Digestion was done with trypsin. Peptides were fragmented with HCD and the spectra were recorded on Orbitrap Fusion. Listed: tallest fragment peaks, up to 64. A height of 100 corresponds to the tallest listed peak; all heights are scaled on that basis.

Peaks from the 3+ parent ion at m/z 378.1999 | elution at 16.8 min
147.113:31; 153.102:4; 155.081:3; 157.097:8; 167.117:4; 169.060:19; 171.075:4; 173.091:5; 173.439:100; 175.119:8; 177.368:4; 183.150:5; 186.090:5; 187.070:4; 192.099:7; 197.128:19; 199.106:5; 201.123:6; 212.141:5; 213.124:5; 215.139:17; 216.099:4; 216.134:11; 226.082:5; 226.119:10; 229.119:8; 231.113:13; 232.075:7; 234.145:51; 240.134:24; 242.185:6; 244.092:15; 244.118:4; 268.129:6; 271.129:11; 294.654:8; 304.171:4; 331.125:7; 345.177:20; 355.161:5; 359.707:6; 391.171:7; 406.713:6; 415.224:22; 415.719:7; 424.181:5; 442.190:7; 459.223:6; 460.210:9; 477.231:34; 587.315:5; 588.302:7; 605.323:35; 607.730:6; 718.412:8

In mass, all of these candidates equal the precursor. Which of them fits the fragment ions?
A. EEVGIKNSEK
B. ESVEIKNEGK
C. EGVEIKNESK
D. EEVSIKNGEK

Answer: C
Ion matches (b and y): 5 for A, 1 for B, 7 for C and 1 for D.

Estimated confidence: almost certain, 99%
Peaks accounted for:
- y1+, 147.113
- int(GV), 157.097
- b2-H2O+, 169.060
- y3-H2O++, 173.091
- b2+, 187.070
- int(VE-CO), 201.123
- int(NE-CO), 216.099
- y2-H2O+, 216.134
- int(NE-H2O), 226.082
- int(VE), 229.119
- y2+, 234.145
- int(IK), 242.185
- int(NE), 244.092
- b3-H2O+, 268.129
- y5-NH3++, 294.654
- int(NES), 331.125
- y3-H2O+, 345.177
- y6++, 359.707
- y7-H2O++, 415.224
- y7-NH3++, 415.719
- y4-H2O+, 459.223
- y4-NH3+, 460.210
- y4+, 477.231
- y5-H2O+, 587.315
- y5-NH3+, 588.302
- y5+, 605.323
- y6+, 718.412